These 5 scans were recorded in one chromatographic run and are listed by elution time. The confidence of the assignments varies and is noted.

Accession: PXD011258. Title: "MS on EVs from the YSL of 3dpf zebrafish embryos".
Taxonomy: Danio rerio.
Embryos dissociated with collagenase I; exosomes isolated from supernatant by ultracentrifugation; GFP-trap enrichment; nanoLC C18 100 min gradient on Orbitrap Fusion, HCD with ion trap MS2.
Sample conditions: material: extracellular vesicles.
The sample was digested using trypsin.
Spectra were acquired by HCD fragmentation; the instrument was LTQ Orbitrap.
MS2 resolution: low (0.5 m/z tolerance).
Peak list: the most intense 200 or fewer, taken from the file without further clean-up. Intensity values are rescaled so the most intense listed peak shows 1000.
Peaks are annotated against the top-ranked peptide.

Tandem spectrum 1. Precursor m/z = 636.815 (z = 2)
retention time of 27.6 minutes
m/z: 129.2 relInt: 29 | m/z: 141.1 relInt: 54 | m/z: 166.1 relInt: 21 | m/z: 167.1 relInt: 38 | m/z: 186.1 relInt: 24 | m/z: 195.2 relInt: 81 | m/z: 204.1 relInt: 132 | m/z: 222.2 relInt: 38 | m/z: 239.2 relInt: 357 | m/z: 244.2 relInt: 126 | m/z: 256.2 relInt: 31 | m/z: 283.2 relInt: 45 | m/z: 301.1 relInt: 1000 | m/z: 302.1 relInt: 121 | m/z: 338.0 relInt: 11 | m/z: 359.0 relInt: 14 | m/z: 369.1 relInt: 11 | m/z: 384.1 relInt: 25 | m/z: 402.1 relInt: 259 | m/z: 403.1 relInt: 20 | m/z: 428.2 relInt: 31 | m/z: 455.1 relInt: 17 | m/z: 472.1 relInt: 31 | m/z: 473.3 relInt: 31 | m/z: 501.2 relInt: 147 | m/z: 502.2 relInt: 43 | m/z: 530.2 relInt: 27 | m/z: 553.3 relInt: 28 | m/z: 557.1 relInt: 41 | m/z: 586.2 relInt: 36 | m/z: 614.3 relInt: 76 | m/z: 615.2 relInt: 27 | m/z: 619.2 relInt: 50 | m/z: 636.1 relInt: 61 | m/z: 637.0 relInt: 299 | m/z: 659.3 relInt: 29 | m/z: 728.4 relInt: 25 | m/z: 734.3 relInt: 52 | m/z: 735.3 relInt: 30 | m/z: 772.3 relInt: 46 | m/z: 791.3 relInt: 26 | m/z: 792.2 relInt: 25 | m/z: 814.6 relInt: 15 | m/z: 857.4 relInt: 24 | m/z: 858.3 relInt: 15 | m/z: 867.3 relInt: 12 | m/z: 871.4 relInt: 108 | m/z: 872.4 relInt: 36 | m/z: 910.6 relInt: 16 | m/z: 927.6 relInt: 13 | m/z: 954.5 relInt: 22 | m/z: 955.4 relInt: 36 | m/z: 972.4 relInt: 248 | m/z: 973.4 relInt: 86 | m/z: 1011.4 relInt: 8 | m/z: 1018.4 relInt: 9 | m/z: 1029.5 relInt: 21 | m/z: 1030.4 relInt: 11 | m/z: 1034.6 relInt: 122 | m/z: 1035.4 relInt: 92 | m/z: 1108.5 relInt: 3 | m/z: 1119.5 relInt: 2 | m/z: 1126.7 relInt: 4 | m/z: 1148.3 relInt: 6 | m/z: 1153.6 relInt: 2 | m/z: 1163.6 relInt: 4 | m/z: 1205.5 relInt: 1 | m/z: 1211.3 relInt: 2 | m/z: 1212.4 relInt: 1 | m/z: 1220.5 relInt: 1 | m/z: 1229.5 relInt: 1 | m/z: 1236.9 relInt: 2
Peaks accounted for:
y1 +K[Carbamidomethyl]: 204.1
y2 +P: 301.1
y5 +NED: 659.3
y6 +I: 772.3
y7 +V: 871.4
y8 +Y: 1034.6
b2 +TH: 239.2
b3 +Y: 402.1
b4 +V: 501.2
b5 +I: 614.3
b6 +N: 728.4
b7 +E: 857.4
b8 +D: 972.4
y1-H2O: 186.1
y2-H2O: 283.2
b3-H2O: 384.1
b8-H2O: 954.5
b8-NH3: 955.4
b3 isotope: 403.1
b4 isotope: 502.2
b5 isotope: 615.2
b7 isotope: 858.3
y7 isotope: 872.4
b8 isotope: 973.4
y8 isotope: 1035.4
Top hit: THYVINEDPK[Carbamidomethyl] [medium]

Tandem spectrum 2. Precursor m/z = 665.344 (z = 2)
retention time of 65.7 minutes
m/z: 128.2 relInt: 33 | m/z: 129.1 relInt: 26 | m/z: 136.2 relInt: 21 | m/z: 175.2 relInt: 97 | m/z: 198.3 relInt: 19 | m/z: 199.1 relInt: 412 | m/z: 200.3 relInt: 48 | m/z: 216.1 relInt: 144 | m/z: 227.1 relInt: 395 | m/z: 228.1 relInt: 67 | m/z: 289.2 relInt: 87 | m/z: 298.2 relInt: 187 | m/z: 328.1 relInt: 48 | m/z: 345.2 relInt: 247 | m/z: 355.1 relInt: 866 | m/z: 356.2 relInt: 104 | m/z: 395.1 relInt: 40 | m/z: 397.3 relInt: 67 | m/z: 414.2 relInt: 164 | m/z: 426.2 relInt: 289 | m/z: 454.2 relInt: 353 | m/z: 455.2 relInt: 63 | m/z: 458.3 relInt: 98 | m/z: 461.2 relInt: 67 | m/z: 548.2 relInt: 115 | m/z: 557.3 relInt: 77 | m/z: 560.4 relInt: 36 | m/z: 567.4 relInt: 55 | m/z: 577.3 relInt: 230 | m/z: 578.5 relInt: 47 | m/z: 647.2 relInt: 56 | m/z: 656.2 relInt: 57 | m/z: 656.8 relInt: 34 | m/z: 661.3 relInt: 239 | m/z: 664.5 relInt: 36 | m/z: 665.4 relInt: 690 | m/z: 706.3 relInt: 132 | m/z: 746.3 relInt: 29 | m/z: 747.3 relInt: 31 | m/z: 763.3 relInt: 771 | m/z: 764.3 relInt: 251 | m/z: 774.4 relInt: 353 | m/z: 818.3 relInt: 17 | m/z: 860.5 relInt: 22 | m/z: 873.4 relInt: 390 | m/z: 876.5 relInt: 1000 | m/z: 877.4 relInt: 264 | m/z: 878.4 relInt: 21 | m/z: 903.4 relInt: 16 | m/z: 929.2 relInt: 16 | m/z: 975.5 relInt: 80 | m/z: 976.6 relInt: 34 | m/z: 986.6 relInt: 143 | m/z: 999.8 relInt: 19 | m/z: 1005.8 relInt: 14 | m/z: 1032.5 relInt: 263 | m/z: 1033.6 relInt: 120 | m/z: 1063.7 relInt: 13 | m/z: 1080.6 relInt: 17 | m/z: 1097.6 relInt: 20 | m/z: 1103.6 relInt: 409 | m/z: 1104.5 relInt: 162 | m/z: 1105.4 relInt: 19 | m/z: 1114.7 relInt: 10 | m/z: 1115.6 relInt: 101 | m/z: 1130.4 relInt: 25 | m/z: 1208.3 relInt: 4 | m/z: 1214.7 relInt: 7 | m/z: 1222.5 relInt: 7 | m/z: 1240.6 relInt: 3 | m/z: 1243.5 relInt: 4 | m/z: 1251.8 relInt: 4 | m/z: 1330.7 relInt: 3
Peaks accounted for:
y1 +R: 175.2
y4 +PAA: 414.2
y5 +Y: 577.3
y6 +E: 706.3
y7 +G: 763.3
y8 +L: 876.5
y9 +V: 975.5
y10 +G: 1032.5
y11 +A: 1103.6
b2 +[Delta:H(2)C(2)]-AE: 227.1
b3 +A: 298.2
b4 +G: 355.1
b5 +V: 454.2
b6 +L: 567.4
y4-NH3: 397.3
y7-NH3: 746.3
a2: 199.1
a5: 426.2
immonium Y: 136.2
b4 isotope: 356.2
b5 isotope: 455.2
y7 isotope: 764.3
y8 isotope: 877.4
y9 isotope: 976.6
y10 isotope: 1033.6
y11 isotope: 1104.5
Top hit: [Delta:H(2)C(2)]-AEAGVLGEYPAAR [fairly high]
Bonds covered: 9 of 12
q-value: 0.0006

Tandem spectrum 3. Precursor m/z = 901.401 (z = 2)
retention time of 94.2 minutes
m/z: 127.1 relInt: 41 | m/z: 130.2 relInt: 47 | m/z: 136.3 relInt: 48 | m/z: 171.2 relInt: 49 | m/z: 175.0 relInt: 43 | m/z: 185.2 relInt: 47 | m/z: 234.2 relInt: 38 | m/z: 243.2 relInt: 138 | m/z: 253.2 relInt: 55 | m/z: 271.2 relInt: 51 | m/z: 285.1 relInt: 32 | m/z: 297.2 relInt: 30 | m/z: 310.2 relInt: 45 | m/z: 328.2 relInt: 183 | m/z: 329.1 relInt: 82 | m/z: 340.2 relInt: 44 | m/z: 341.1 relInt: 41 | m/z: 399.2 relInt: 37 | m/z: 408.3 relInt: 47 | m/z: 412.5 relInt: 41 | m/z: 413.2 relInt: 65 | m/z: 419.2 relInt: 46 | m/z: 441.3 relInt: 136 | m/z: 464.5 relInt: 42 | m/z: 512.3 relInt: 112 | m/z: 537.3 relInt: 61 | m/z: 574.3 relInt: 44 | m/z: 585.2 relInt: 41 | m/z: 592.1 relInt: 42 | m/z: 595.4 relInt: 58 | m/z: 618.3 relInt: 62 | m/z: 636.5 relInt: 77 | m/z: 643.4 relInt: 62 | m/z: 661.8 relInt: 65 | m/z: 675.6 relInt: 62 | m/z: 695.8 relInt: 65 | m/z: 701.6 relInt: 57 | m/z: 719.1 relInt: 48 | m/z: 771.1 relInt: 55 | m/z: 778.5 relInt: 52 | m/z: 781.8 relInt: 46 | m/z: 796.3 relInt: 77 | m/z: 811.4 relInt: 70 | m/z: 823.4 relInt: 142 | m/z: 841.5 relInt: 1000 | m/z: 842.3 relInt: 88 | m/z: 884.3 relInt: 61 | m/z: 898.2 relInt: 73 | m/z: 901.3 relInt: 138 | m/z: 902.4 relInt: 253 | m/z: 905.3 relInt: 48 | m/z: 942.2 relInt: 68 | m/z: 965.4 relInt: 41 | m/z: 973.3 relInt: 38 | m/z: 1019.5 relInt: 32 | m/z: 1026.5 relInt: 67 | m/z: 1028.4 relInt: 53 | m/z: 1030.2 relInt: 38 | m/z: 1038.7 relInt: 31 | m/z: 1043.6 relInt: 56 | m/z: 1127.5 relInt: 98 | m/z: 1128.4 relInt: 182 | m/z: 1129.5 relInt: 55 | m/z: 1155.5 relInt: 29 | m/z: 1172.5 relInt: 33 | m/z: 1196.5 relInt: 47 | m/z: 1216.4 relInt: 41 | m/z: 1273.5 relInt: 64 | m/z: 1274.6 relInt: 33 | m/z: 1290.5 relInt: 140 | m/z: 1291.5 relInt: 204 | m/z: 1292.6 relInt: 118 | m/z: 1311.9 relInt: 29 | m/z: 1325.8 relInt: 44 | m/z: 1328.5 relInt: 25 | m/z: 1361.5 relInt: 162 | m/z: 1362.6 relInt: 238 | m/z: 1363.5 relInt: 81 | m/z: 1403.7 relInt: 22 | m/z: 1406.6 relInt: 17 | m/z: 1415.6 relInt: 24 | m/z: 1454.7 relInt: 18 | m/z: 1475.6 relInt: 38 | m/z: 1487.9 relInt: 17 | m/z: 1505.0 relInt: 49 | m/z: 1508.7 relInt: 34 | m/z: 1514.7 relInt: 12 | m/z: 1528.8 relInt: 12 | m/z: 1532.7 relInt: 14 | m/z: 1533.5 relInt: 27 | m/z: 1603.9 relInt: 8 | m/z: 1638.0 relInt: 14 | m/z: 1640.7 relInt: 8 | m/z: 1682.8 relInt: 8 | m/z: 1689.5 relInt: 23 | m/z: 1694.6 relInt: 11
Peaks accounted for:
y3 +C[Carbamidomethyl]TK: 408.3
y4 +E: 537.3
y6 +C[Carbamidomethyl]V: 796.3
y8 +ET: 1026.5
y9 +T: 1127.5
y10 +Y: 1290.5
y11 +A: 1361.5
b2 +[Acetyl]-DI: 271.2
b3 +G: 328.2
b4 +L: 441.3
b5 +A: 512.3
b8 +YTE: 905.3
y5-H2O: 618.3
y10-NH3: 1273.5
y13-NH3: 1514.7
b2-H2O: 253.2
b3-H2O: 310.2
a2: 243.2
a4: 413.2
y10-NH3 isotope: 1274.6
Top hit: [Acetyl]-DIGLAYTETC[Carbamidomethyl]VEC[Carbamidomethyl]TK [fairly high]
Chemical formula: C75H120N18O29S2
Bonds covered: 10 of 14
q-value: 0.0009
Protein: Vitellogenin 2 (vtg2, Q1MTC4)
Taxon: Danio rerio

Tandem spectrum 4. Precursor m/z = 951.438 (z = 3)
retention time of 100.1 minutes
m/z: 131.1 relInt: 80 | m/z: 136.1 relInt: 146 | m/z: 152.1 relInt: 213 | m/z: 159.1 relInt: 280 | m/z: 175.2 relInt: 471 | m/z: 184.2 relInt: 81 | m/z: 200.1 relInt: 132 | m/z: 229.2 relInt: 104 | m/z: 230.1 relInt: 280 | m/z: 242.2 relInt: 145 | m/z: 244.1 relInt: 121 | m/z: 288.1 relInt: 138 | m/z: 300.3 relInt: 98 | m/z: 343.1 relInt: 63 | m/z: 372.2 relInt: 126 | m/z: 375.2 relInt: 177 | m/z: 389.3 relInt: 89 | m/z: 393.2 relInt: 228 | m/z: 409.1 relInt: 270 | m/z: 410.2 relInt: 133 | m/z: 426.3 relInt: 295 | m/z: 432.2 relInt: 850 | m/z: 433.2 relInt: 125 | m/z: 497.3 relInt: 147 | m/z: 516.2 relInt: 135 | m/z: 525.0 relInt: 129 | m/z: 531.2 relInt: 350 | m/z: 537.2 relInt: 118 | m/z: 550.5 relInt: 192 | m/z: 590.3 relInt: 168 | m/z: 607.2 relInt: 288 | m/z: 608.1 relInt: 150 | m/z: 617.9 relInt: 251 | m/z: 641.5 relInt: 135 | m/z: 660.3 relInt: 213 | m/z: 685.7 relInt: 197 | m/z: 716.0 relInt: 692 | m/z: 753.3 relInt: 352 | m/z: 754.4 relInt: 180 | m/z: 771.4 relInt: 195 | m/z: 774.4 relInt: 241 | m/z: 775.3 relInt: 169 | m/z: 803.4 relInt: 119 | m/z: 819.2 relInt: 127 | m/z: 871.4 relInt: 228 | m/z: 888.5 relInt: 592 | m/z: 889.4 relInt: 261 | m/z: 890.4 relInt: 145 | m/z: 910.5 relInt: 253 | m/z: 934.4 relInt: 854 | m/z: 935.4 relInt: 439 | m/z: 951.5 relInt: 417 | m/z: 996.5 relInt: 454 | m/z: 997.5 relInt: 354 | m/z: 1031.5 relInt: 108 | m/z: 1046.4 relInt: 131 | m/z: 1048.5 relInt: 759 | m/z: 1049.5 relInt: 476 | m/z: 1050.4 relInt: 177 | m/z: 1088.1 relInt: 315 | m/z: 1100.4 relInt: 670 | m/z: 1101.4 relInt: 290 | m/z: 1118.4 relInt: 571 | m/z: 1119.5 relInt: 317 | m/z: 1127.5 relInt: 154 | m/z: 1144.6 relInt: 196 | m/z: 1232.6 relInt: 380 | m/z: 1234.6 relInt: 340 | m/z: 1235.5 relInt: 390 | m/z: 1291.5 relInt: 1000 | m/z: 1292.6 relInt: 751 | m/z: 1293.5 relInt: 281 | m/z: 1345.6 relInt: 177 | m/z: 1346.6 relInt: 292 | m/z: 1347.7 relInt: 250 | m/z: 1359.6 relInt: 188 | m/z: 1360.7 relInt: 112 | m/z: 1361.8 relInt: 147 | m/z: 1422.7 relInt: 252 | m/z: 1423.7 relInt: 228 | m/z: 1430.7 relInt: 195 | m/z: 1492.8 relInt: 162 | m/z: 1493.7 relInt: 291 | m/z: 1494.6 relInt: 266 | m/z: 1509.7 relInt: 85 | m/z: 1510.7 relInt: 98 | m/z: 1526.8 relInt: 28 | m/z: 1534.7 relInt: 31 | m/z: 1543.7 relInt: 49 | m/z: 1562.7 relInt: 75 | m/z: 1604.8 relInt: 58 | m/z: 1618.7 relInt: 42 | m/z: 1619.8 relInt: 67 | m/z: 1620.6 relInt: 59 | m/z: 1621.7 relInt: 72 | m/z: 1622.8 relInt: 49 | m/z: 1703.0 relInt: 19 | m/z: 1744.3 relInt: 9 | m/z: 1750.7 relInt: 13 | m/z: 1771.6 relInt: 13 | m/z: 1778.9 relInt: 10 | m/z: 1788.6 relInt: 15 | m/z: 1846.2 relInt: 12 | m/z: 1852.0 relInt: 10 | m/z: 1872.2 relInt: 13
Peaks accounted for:
y1 +R: 175.2
y2 +L: 288.1
y3 +S: 375.2
y4 +G: 432.2
y5 +V: 531.2
y6 +E: 660.3
y7 +N: 774.4
y8 +N: 888.5
y9 +C[Carbamidomethyl]: 1048.5
y9 2+: 525.0
y10 +W: 1234.6
y10 2+: 617.9
y11 +G: 1291.5
y12 +M: 1422.7
y13 +A: 1493.7
y14 +Q: 1621.7
b7: 771.4
b8 +Y: 934.4
b9 2+ +P: 516.2
b10 +S: 1118.4
b12 +LQ: 1359.6
b13 +A: 1430.7
b13 2+: 716.0
b15 +MG: 1618.7
y8-NH3: 871.4
y14-NH3: 1604.8
b7-H2O: 753.3
b10-H2O: 1100.4
b14-H2O: 1543.7
b19-H2O 2+: 1088.1
a2: 184.2
a4: 426.3
immonium Y: 136.1
immonium W: 159.1
y4 isotope: 433.2
y8 isotope: 889.4
b8 isotope: 935.4
y9 isotope: 1049.5
b10 isotope: 1119.5
y11 isotope: 1292.6
b12 isotope: 1360.7
y12 isotope: 1423.7
y13 isotope: 1494.6
y14 isotope: 1622.8
Top hit: [Delta:H(2)C(2)]-KGELSDDYPSLQAMGWC[Carbamidomethyl]NNEVGSLR [low]

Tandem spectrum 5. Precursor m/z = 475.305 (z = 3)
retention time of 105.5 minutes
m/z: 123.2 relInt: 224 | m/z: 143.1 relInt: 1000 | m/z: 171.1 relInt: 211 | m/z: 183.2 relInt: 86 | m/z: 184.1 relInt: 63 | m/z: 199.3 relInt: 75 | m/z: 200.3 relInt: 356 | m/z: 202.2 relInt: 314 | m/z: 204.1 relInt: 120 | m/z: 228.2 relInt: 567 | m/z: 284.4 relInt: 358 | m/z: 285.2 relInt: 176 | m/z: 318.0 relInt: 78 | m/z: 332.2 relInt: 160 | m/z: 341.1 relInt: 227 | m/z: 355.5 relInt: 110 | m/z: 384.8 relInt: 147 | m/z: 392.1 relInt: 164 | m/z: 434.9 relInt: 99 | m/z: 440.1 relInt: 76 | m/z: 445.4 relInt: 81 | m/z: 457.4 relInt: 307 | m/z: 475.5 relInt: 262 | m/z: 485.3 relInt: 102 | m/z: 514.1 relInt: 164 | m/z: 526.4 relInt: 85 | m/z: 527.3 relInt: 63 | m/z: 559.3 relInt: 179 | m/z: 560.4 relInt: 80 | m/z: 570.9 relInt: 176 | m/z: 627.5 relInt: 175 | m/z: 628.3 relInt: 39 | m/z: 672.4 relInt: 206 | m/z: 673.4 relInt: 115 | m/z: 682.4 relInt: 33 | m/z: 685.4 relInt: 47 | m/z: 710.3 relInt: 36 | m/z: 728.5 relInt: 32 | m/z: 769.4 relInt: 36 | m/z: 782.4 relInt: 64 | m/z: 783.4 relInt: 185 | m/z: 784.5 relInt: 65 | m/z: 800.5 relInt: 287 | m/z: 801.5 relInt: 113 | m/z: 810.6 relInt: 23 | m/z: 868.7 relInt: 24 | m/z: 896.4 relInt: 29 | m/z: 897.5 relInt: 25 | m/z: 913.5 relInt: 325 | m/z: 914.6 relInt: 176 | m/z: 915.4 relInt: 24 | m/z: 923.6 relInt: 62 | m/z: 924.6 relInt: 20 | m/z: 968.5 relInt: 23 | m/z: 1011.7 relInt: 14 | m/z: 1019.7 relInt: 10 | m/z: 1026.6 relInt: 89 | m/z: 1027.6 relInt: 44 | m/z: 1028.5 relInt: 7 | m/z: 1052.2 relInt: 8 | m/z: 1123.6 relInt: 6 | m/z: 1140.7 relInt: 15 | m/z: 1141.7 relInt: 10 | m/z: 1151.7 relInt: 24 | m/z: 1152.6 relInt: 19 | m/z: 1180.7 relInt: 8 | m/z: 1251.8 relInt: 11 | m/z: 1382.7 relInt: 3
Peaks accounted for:
y1 +K[Carbamidomethyl]: 204.1
y2 +K: 332.2
y3 +L: 445.4
y4 +N: 559.3
y5 +L: 672.4
y6 +Q: 800.5
y7 +L: 913.5
y7 2+: 457.4
y8 +I: 1026.6
y8 2+: 514.1
y9 +N: 1140.7
y9 2+: 570.9
y10 2+ +L: 627.5
b2 +GI: 171.1
y6-NH3: 783.4
y7-NH3: 896.4
a2: 143.1
y4 isotope: 560.4
y5 isotope: 673.4
y6-NH3 isotope: 784.5
y6 isotope: 801.5
y7 isotope: 914.6
y8 isotope: 1027.6
y9 isotope: 1141.7
Top hit: GILNILQLNLKK[Carbamidomethyl] [low]; alternatively GILNILQLNLK[Carbamidomethyl]K [very low]
Positional isomers that this scan does not fully resolve.